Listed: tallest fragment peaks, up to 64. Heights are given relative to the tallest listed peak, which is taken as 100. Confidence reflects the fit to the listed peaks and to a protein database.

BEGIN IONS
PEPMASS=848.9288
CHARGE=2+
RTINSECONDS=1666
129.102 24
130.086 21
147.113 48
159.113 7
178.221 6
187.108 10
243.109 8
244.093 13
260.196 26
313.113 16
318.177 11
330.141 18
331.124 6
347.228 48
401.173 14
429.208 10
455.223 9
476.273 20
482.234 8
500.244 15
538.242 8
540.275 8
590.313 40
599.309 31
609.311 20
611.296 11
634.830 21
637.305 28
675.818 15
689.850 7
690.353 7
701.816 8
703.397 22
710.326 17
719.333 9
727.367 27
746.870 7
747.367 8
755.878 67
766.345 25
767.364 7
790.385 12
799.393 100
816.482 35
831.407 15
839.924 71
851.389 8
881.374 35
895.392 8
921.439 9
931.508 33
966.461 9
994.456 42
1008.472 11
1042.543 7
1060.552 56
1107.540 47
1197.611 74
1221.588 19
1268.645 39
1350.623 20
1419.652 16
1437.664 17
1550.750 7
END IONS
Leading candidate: VSGGQAHEDLLNESIK 99%
Elemental formula: C71H117N21O27 | Theoretical neutral mass: 1695.8428 Da | Explained intensity: 92% | Backbone bonds with an ion: 14 of 15 | Residues the ladder does not order: G4-Q5
Fragment annotation: 129.102 is y(1)-H2O | 130.086 is y(1)-NH3 | 147.113 is y(1) | 159.113 is a(2) | 187.108 is b(2) | 243.109 is internal GGQ | 244.093 is internal NE | 260.196 is y(2) | 313.113 is internal NES-H2O | 330.141 is internal SGGQ | 331.124 is internal NES | 347.228 is y(3) | 429.208 is b(5) | 476.273 is y(4) | 482.234 is b(6)-H2O | 500.244 is b(6) | 590.313 is y(5) | 599.309 is y(10)++ | 609.311 is a(7) | 611.296 is b(12)++ | 634.830 is y(11)++ | 637.305 is b(7) | 675.818 is b(13)++ | 689.850 is y(12)-H2O++ | 690.353 is y(12)-H2O++ 13C | 703.397 is y(6) | 710.326 is b(14)-H2O++ | 719.333 is b(14)++ | 727.367 is y(13)++ | 746.870 is y(14)-H2O++ | 747.367 is y(14)-NH3++ | 755.878 is y(14)++ | 766.345 is b(8) | 767.364 is b(15)-NH3++ | 790.385 is y(15)-H2O++ | 799.393 is y(15)++ | 816.482 is y(7) | 839.924 is p-H2O++ | 881.374 is b(9) | 931.508 is y(8) | 966.461 is a(10) | 994.456 is b(10) | 1042.543 is y(9)-H2O | 1060.552 is y(9) | 1107.540 is b(11) | 1197.611 is y(10) | 1221.588 is b(12) | 1268.645 is y(11) | 1350.623 is b(13) | 1419.652 is b(14)-H2O | 1437.664 is b(14) | 1550.750 is b(15)

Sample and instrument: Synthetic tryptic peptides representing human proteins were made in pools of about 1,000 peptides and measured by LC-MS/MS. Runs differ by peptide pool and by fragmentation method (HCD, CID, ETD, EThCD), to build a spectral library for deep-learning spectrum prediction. The instrument was Orbitrap Fusion ETD, and the fragmentation method was HCD. These are synthetic peptides, not a digest.